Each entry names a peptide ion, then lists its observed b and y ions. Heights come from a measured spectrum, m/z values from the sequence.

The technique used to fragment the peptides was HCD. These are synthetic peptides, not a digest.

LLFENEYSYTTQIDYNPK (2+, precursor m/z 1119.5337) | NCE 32
147.113:13 <y1>
227.175:93 <b2>
244.166:100 <y2>
358.208:60 <y3>
374.244:22 <b3>
503.286:11 <b4>
521.272:72 <y4>
636.299:66 <y5>
746.372:17 <b6>
749.383:41 <y6>
877.441:24 <y7>
978.489:52 <y8>
1079.537:70 <y9>
1242.600:52 <y10>
1329.632:90 <y11>
1492.695:58 <y12>
1621.738:18 <y13>
1735.781:15 <y14>

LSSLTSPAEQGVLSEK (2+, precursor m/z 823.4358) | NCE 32
147.113:29 <y1>
201.123:24 <b2>
288.155:15 <b3>
363.187:21 <y3>
476.271:19 <y4>
529.280:22 <y10^2>
632.361:12 <y6>
760.420:11 <y7>
889.463:13 <y8>
960.500:8 <y9>
1057.552:100 <y10>
1144.584:48 <y11>
1245.632:38 <y12>

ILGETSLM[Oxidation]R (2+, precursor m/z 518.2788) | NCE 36
175.119:10 <y1>
227.175:29 <b2>
284.197:8 <b3>
312.163:1 <y5^2>
322.154:3 <y2>
413.239:1 <b4>
435.238:4 <y3>
461.737:1 <y8^2>
522.270:10 <y4>
623.318:25 <y5>
752.361:8 <y6>
809.382:100 <y7>
922.466:22 <y8>

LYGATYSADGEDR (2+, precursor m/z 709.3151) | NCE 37
175.119:56 <y1>
277.155:37 <b2>
290.146:30 <y2>
334.176:47 <b3>
419.188:4 <y3>
476.210:100 <y4>
591.237:16 <y5>
662.274:22 <y6>
749.306:65 <y7>
912.369:50 <y8>
1013.417:46 <y9>
1084.454:11 <y10>
1141.476:75 <y11>
1304.539:11 <y12>

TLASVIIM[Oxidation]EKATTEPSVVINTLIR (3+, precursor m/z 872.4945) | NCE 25
175.119:7 <y1>
215.139:33 <b2>
286.176:14 <b3>
288.203:6 <y2>
373.208:9 <b4>
401.287:3 <y3>
472.277:13 <b5>
502.335:4 <y4>
551.812:1 <b10^2>
556.345:100 <y10^2>
585.361:13 <b6>
587.331:5 <b11^2>
616.378:17 <y5>
620.867:3 <y11^2>
637.855:5 <b12^2>
688.379:2 <b13^2>
698.445:4 <b7>
729.462:32 <y6>
752.900:7 <b14^2>
801.426:3 <b15^2>
821.480:3 <y15^2>
828.530:38 <y7>
844.942:3 <b16^2>
845.480:5 <b8>
894.477:2 <b17^2>
927.599:9 <y8>
944.011:3 <b18^2>
959.519:13 <y17^2>
974.523:3 <b9>
1014.631:10 <y9>
1016.061:18 <y18^2>
1072.603:24 <y19^2>
1102.618:2 <b10>
1111.683:68 <y10>
1122.138:8 <y20^2>
1165.654:10 <y21^2>
1173.655:5 <b11>
1201.172:18 <y22^2>
1240.726:5 <y11>
1274.702:4 <b12>
1341.774:4 <y12>
1375.750:3 <b13>
1442.821:2 <y13>
1504.793:17 <b14>
1513.858:1 <y14>

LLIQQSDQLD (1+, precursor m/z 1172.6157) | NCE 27
227.175:27 <b2>
340.259:17 <b3>
375.187:4 <y3>
468.318:31 <b4>
490.214:2 <y4>
577.246:5 <y5>
596.377:63 <b5>
683.409:26 <b6>
705.305:53 <y6>
798.436:56 <b7>
833.364:50 <y7>
926.494:100 <b8>
946.448:26 <y8>
1039.578:88 <b9>

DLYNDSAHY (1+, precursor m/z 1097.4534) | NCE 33
229.118:7 <b2>
319.140:100 <y2>
390.177:17 <y3>
392.182:7 <b3>
477.209:16 <y4>
506.225:4 <b4>
592.236:10 <y5>
621.251:7 <b5>
706.279:11 <y6>
708.284:4 <b6>
779.321:4 <b7>
869.342:9 <y7>
916.380:15 <b8>
982.427:6 <y8>

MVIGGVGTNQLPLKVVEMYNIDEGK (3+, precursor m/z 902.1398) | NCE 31
147.113:6 <y1>
204.134:11 <y2>
231.116:100 <b2>
333.177:20 <y3>
344.200:9 <b3>
401.222:5 <b4>
448.204:24 <y4>
458.243:7 <b5>
557.312:3 <b6>
561.288:9 <y5>
675.331:15 <y6>
712.858:3 <y12^2>
769.400:1 <y13^2>
817.927:10 <y14^2>
829.424:1 <b9>
838.394:13 <y7>
874.469:4 <y15^2>
938.498:2 <y16^2>
957.482:2 <b10>
969.435:10 <y8>
995.519:6 <y17^2>
1046.043:6 <y18^2>
1070.566:2 <b11>
1072.566:2 <b20^2>
1074.554:35 <y19^2>
1098.477:15 <y9>
1124.088:5 <y20^2>
1152.599:12 <y21^2>
1181.110:42 <y22^2>
1197.546:12 <y10>
1237.652:26 <y23^2>
1296.614:9 <y11>
1424.709:4 <y12>
1537.793:2 <y13>
1634.846:22 <y14>
1747.930:2 <y15>

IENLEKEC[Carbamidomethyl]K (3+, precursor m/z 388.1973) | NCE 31
147.113:28 <y1>
243.134:29 <b2>
282.644:1 <y4^2>
307.143:100 <y2>
347.165:4 <y5^2>
357.177:26 <b3>
403.707:23 <y6^2>
436.186:47 <y3>
460.729:31 <y7^2>
508.740:1 <b8^2>
525.250:30 <y8^2>
564.281:73 <y4>
693.324:95 <y5>
806.408:48 <y6>
920.451:7 <y7>

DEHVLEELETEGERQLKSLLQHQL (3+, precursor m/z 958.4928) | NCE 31
132.102:3 <y1>
245.077:3 <b2>
260.160:6 <y2>
382.136:100 <b3>
397.219:25 <y3>
481.204:68 <b4>
525.278:7 <y4>
594.288:22 <b5>
638.362:5 <y5>
723.331:12 <b6>
775.444:10 <y13^2>
838.478:8 <y7>
852.373:10 <b7>
890.489:12 <y15^2>
955.010:14 <y16^2>
965.457:5 <b8>
1011.553:18 <y17^2>
1018.500:5 <b17^2>
1076.074:25 <y18^2>
1118.558:4 <b19^2>
1140.595:40 <y19^2>
1197.137:77 <y20^2>
1239.130:7 <b21^2>
1246.671:36 <y21^2>
1307.659:7 <b22^2>

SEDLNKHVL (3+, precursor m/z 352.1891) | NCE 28
132.102:100 <y1>
217.082:36 <b2>
231.170:28 <y2>
305.687:10 <y5^2>
332.109:15 <b3>
362.229:15 <y6^2>
368.229:29 <y3>
419.743:32 <y7^2>
484.264:13 <y8^2>
496.324:14 <y4>
610.367:28 <y5>
723.451:7 <y6>

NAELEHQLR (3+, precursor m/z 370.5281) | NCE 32
175.119:49 <y1>
186.087:7 <b2>
208.634:2 <y3^2>
277.164:93 <y4^2>
288.203:50 <y2>
315.130:1 <b3>
341.685:18 <y5^2>
398.227:28 <y6^2>
416.262:100 <y3>
462.749:5 <y7^2>
468.233:2 <b8^2>
498.267:3 <y8^2>
553.320:76 <y4>
682.363:41 <y5>
795.447:12 <y6>
924.490:1 <y7>

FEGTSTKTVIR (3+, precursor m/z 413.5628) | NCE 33
175.119:39 <y1>
277.118:16 <b2>
288.203:18 <y2>
308.711:8 <y5^2>
334.140:2 <b3>
359.235:10 <y6^2>
387.271:26 <y3>
402.751:32 <y7^2>
435.187:1 <b4>
453.274:17 <y8^2>
481.785:62 <y9^2>
488.319:100 <y4>
546.306:25 <y10^2>
616.414:50 <y5>
717.462:33 <y6>
804.494:34 <y7>
905.541:4 <y8>
962.563:2 <y9>

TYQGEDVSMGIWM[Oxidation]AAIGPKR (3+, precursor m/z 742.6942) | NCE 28
175.119:14 <y1>
265.118:33 <b2>
393.177:9 <b3>
400.267:8 <y3>
457.288:24 <y4>
523.284:13 <y9^2>
570.372:10 <y5>
608.337:16 <y11^2>
641.409:11 <y6>
673.857:16 <y12^2>
712.446:12 <y7>
717.373:46 <y13^2>
766.907:11 <y14^2>
824.421:31 <y15^2>
859.482:7 <y8>
888.942:13 <y16^2>
917.453:100 <y17^2>
981.482:56 <y18^2>
1045.561:26 <y9>
1158.645:3 <y10>
1215.667:15 <y11>